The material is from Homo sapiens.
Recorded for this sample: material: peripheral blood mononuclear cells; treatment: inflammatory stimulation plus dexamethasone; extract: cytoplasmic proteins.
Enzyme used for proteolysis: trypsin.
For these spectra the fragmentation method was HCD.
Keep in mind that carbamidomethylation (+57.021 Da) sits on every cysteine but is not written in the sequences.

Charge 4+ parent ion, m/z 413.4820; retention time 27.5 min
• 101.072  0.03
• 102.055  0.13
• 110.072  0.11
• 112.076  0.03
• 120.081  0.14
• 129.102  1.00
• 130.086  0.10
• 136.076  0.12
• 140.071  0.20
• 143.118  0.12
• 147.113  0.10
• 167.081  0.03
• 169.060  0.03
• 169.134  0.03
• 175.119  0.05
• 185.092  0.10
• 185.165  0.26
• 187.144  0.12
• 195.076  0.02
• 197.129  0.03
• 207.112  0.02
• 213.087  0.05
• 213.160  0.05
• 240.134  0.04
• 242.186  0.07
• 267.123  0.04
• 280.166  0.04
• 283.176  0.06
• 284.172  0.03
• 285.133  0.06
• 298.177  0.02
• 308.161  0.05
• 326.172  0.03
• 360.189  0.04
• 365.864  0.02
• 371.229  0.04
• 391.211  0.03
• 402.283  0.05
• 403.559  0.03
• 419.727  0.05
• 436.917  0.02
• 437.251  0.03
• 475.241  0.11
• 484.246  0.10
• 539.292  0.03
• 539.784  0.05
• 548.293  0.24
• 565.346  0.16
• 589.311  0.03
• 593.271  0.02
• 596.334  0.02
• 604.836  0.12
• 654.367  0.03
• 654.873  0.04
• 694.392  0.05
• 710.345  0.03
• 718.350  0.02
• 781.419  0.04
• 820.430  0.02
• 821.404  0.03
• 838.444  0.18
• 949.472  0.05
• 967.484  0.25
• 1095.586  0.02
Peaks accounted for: 147.113 -> y1; 402.283 -> y3; 565.346 -> y4; 283.176 -> y4 2+; 694.392 -> y5; 781.419 -> y6; 391.211 -> y6 2+; 838.444 -> y7; 419.727 -> y7 2+; 967.484 -> y8; 484.246 -> y8 2+; 1095.586 -> y9; 548.293 -> y9 2+; 365.864 -> y9 3+; 604.836 -> y10 2+; 403.559 -> y10 3+; 654.367 -> y11 2+; 129.102 -> y1-H2O; 130.086 -> y1-NH3; 820.430 -> y7-H2O; 949.472 -> y8-H2O; 475.241 -> y8-H2O 2+; 539.292 -> y9-H2O 2+; 539.784 -> y9-NH3 2+; 213.087 -> b2-H2O; 326.172 -> b3-H2O; 102.055 -> a1; 185.165 -> int IV-CO; 213.160 -> int IV; 242.186 -> int LK; 371.229 -> int LKE; 136.076 -> Imm-Y; 654.873 -> y11 2+ 13C
Sequences that fit:
* ETIVLKEGSEYRVK, probability 0.99
PTMs: none; Intensity explained: 70%; Bonds covered: 10 of 13; Source protein: Rho GDP-dissociation inhibitor 2 (ARHGDIB, P52566); Protein positions: 97-110; Taxon: Homo sapiens; Measured neutral mass: 1649.899 Da; Order not shown by the fragments: E1-I3, R12-V13